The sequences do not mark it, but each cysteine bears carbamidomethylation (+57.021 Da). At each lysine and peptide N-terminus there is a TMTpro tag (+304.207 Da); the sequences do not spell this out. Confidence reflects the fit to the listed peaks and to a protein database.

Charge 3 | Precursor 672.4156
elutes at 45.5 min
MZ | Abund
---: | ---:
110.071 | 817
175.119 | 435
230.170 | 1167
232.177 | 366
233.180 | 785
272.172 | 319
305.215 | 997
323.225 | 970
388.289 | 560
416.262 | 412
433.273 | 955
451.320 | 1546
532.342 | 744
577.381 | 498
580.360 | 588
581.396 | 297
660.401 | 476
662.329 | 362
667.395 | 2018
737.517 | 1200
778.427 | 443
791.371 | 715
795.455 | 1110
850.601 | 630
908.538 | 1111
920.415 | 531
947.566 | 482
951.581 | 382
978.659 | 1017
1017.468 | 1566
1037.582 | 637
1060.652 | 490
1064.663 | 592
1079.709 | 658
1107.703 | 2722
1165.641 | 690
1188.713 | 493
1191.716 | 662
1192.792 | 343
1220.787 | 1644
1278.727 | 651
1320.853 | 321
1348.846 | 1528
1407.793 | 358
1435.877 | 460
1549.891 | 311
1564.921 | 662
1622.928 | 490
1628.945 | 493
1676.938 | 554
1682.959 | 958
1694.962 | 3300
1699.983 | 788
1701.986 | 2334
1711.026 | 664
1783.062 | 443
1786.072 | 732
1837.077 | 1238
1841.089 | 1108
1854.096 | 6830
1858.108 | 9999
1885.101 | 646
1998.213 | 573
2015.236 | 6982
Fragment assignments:
2015.236 → parent+
1107.703 → b4+
667.395 → y3+
1220.787 → b5+
451.320 → y1+
1348.846 → b6+
737.517 → b1+
908.538 → y5+
795.455 → y4+
978.659 → b3+
305.215 → whole tag
1165.641 → y7+
1564.921 → b8+
1079.709 → a4+
1278.727 → y8+
1037.582 → y6+
850.601 → b2+
580.360 → y2+
1435.877 → b7+
778.427 → y4-NH3+
1192.792 → a5+
1320.853 → a6+
Possible sequences:
* KIQELQSEK, 99%
Monoisotopic mass: 2014.2244 Da
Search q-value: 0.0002
Protein's organism: Rattus norvegicus
Residues the ladder does not order: none

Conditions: The sample comes from Rattus norvegicus. Sample conditions: material: hippocampus; time: aged (70 weeks old at start); tmt mix: ethanol gavage and water gavage rats; fraction: 9. The digestion used trypsin. Instrument of acquisition: Q Exactive HF.